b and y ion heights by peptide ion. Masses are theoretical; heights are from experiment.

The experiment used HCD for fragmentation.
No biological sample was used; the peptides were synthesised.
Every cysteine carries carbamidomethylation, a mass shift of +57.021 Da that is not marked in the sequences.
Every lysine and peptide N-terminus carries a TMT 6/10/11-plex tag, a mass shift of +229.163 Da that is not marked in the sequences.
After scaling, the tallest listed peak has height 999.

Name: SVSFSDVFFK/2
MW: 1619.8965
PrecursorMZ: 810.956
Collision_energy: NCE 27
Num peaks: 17
317.202 410 b1
376.276 809 y1
416.271 549 b2
503.303 250 b3
523.344 410 y2
650.371 240 b4
670.413 519 y3
737.403 190 b5
769.481 999 y4
852.430 959 b6
884.508 130 y5
951.498 350 b7
971.540 240 y6
1098.567 310 b8
1118.608 160 y7
1205.640 320 y8
1245.635 200 b9

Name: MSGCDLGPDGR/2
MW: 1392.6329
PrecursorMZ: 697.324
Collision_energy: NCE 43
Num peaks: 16
175.119 160 y1
232.140 999 y2
361.211 150 b1
444.220 40 y4
448.243 70 b2
501.242 80 y5
505.264 50 b3
614.326 350 y6
665.295 50 b4
729.353 20 y7
780.322 460 b5
893.406 50 b6
946.405 20 y9
950.427 60 b7
1033.437 40 y10
1162.507 10 b9

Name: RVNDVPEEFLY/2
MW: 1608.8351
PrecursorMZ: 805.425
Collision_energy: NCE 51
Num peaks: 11
182.081 63 y1
295.165 11 y2
386.271 179 b1
407.243 53 b5++
455.769 63 b6++
485.340 42 b2
520.290 42 b7++
599.383 189 b3
714.410 999 b4
813.478 63 b5
1039.573 53 b7

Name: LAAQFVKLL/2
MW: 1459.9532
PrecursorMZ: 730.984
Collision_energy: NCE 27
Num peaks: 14
343.254 430 b1
414.291 250 b2
485.328 180 b3
602.444 150 y3
608.895 649 b7++
613.387 150 b4
665.437 999 b8++
701.512 100 y4
760.456 110 b5
848.581 90 y5
859.524 90 b6
976.639 90 y6
1047.676 110 y7
1118.714 170 y8

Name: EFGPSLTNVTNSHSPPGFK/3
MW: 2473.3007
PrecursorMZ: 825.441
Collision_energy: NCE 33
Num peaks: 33
339.213 90 y4++
359.213 110 b1
376.276 120 y1
387.739 390 y5++
431.255 20 y6++
499.785 40 y7++
506.281 70 b2
523.344 30 y2
543.301 20 y8++
563.303 70 b3
580.366 110 y3
600.322 10 y9++
650.846 20 y10++
677.418 300 y4
747.387 70 b5
774.471 999 y5
807.410 110 b13++
807.925 80 y13++
850.926 250 b14++
860.472 90 b6
861.503 320 y6
899.452 20 b15++
961.519 50 b7
998.562 30 y7
1058.555 10 y18++
1075.562 80 b8
1085.594 20 y8
1174.631 70 b9
1199.637 10 y9
1275.678 30 b10
1300.685 10 y10
1389.721 30 b11
1476.753 50 b12

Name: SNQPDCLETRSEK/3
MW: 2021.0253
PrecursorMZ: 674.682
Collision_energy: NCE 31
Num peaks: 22
317.202 60 b1
374.729 20 y4++
376.276 110 y1
425.253 729 y5++
431.245 60 b2
489.775 20 y6++
505.318 40 y2
546.317 20 y7++
559.304 230 b3
592.350 160 y3
626.332 999 y8++
656.357 30 b4
715.848 70 b10++
732.372 210 y10++
759.364 20 b11++
771.383 539 b5
796.401 50 y11++
823.886 70 b12++
853.422 100 y12++
931.414 70 b6
1044.498 60 b7
1173.541 300 b8

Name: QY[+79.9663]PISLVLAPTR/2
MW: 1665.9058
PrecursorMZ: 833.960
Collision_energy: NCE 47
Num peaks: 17
175.119 599 y1
276.167 50 y2
358.229 999 b1
373.219 410 y3
444.257 280 y4
557.341 150 y5
601.258 609 b2
656.409 100 y6
698.311 30 b3
769.493 70 y7
811.395 130 b4
856.525 110 y8
898.427 60 b5
969.609 20 y9
1011.511 50 b6
1066.662 150 y10
1110.580 30 b7

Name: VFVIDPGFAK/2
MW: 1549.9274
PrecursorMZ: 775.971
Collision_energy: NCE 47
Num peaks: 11
329.239 999 b1
376.276 440 y1
447.313 200 y2
476.307 819 b2
575.375 270 b3
594.381 60 y3
651.403 70 y4
688.460 50 b4
748.456 310 y5
803.486 90 b5
863.482 20 y6

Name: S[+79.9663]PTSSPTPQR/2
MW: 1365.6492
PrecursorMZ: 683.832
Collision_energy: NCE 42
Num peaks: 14
175.119 659 y1
303.178 40 y2
397.169 689 b1
400.230 420 y3
485.751 20 y9++
501.278 40 y4
595.269 10 b3
598.331 400 y5
682.301 10 b4
685.363 240 y6
769.333 10 b5
772.395 230 y7
873.442 170 y8
970.495 999 y9